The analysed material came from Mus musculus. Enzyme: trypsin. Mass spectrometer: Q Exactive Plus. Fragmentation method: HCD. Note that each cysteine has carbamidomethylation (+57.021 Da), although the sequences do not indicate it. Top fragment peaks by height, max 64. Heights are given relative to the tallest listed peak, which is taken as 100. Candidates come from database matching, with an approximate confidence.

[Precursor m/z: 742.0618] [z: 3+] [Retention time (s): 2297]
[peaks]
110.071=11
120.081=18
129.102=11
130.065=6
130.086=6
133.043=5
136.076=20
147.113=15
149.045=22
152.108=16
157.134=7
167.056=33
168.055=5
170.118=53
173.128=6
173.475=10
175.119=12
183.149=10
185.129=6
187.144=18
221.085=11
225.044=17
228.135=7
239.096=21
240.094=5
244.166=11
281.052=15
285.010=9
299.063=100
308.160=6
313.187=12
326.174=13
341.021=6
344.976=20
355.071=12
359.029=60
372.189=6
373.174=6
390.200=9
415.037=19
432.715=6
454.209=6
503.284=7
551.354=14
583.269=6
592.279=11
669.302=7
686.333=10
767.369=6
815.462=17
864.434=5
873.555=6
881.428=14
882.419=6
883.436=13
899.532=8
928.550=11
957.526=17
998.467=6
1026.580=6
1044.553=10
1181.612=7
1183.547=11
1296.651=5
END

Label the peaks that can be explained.
147.113 y1; 390.200 y3; 503.284 y4; 815.462 y7; 928.550 y8; 669.302 b5; 883.436 b6; 998.467 b7; 1183.547 b9; 592.279 b9^2+; 129.102 y1-H2O; 130.086 y1-NH3; 372.189 y3-H2O; 373.174 y3-NH3; 583.269 b9-H2O^2+; 136.076 imm. Y

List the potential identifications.
YRGEYK(hib)DNALLAQLIQDK [90%]